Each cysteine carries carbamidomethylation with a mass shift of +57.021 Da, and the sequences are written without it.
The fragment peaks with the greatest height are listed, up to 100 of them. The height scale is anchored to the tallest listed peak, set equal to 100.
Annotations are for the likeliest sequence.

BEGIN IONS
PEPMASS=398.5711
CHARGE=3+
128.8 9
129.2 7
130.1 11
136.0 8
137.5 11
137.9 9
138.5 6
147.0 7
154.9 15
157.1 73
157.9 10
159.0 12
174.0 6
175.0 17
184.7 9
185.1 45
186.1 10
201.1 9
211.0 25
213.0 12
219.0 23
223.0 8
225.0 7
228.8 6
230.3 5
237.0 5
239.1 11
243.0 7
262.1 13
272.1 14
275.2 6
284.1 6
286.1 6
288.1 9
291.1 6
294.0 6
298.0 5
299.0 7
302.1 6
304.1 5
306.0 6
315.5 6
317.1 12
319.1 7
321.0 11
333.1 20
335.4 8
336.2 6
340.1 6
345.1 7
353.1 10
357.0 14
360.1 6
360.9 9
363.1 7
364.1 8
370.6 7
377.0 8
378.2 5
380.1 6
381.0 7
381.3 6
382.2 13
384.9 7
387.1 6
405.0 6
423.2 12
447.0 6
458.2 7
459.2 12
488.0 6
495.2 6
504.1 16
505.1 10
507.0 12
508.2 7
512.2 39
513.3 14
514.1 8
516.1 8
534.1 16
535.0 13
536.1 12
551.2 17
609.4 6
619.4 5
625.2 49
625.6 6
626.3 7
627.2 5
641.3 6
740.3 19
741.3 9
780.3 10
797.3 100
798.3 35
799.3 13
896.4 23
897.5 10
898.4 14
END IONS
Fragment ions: y1 175.0, y2 262.1, y4 512.2, y5 625.2, y6 740.3, y6++ 370.6, y7 797.3, y8 896.4, b2 185.1, y4-NH3 495.2, y7-NH3 780.3, a2 or y1-H2O 157.1, y4 M+1 513.3, y6 M+1 741.3, y7 M+1 798.3, y8 M+1 897.5
Candidate: IAIVGDILHSR
Match confidence: 99%
Runners-up: none
Elemental formula: C53H92N16O15 | Precursor mass error: -1.1 ppm | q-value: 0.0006 | Order taken from the database: I1-A2, L8-H9

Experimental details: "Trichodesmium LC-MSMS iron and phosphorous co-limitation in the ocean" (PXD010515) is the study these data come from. Species of origin: Trichodesmium erythraeum IMS101. Recorded for this sample: strain: IMS101. The protease used was trypsin. Measured on Orbitrap Fusion. The fragment scans are low resolution (about ±0.5 m/z).